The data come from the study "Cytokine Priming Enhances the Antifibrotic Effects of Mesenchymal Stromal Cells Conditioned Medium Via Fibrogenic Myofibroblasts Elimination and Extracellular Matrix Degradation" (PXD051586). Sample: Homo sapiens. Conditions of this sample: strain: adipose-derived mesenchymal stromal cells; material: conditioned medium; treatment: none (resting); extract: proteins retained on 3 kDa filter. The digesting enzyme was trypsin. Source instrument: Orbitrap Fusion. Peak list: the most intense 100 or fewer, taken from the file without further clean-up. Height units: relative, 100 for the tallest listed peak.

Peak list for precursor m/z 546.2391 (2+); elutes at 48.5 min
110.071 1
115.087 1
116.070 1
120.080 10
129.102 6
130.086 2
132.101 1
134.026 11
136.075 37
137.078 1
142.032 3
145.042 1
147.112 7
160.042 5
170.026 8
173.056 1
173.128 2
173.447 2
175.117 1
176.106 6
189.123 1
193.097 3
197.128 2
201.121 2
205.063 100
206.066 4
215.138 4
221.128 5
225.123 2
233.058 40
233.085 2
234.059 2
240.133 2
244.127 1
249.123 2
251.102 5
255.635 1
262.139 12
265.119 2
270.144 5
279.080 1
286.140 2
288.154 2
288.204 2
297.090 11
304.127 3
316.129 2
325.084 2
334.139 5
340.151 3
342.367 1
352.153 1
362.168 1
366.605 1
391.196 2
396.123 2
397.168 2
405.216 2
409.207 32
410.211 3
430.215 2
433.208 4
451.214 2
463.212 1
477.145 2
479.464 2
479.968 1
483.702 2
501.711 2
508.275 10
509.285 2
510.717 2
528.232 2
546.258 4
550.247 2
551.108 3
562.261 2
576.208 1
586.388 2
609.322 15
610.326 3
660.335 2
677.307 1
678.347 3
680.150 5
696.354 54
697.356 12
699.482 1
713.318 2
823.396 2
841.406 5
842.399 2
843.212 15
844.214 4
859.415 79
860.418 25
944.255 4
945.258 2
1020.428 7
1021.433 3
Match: AC(+58.01)YSTVFDK - 0.99
Modified residues: carboxymethylation on C2
Calculated mass: 1090.4641 Da
Cleavages seen: 8 of 8
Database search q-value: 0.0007
Protein match: Albumin (ALB, P02769)
Protein's organism: Bos taurus
Measured neutral mass: 1090.464 Da
Residues whose order the peaks leave open: none
Marked peaks: {"120.08": "imm(F)", "129.10": "y1-H2O", "130.09": "y1-NH3", "136.08": "imm(Y)", "137.08": "imm(Y) isotope", "147.11": "y1", "173.13": "internal TV-CO", "201.12": "internal TV", "205.06": "a2", "206.07": "a2 isotope", "233.06": "b2", "234.06": "b2 isotope", "244.13": "y2-H2O", "251.10": "internal YS", "262.14": "y2", "270.14": "internal STV-H2O", "288.15": "internal STV", "297.09": "internal C(+58.01)Y-CO", "325.08": "internal C(+58.01)Y", "362.17": "internal VFD", "391.20": "y3-H2O", "396.12": "b3", "409.21": "y3", "410.21": "y3 isotope", "430.22": "y7²⁺", "451.21": "internal YSTV", "501.71": "y8-H2O²⁺", "508.28": "y4", "510.72": "y8²⁺", "609.32": "y5", "610.33": "y5 isotope", "678.35": "y6-H2O", "696.35": "y6", "697.36": "y6 isotope", "841.41": "y7-H2O", "859.42": "y7", "860.42": "y7 isotope", "1020.43": "y8", "1021.43": "y8 isotope"}